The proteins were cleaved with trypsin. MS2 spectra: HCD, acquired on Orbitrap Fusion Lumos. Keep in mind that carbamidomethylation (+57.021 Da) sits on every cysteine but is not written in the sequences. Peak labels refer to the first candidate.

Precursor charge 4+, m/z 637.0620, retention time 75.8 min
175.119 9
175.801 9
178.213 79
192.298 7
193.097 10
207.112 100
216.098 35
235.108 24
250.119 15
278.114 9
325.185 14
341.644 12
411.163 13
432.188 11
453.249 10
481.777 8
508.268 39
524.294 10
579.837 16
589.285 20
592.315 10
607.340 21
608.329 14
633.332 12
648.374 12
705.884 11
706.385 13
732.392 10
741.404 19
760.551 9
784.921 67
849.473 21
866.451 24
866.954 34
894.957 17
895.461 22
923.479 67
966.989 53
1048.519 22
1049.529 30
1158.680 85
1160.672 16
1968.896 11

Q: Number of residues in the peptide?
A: Peptide length = 21 residues.

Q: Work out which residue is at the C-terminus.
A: R, that is, arginine.

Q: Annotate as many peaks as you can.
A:
* 175.119 = y1 +R
* 508.268 = y3 +FW
* 607.340 = y4 +V
* 849.473 = y5 +K[GG]
* 481.777 = y6^2 +I
* 1158.680 = y8 +PV
* 579.837 = y8^2
* 648.374 = y9^2 +H
* 705.884 = y10^2 +D
* 741.404 = y11^2 +A
* 784.921 = y12^2 +S
* 866.451 = y13^2 +Y
* 894.957 = y14^2 +G
* 923.479 = y15^2 +G
* 966.989 = y16^2 +S
* 1048.519 = y17^2 +Y
* 235.108 = b2 +SF
* 732.392 = y11-H2O^2
* 432.188 = b4-H2O
* 207.112 = a2
* 216.098 = internal-TN
* 250.119 = internal-NY-CO
* 278.114 = internal-NY
* 411.163 = internal-SADH
* 706.385 = y10^2 iso1
* 866.954 = y13^2 iso1
* 895.461 = y14^2 iso1

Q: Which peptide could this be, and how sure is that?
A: SFTNYSGGYSADHPVIK[GG]VFWR
Reliability: secure, 99%
Lower-ranked matches: none

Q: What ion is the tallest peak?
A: For m/z 207.112, the assignment is a2: the first 2 residues (SF), charge 1+, minus CO.

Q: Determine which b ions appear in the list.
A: b2.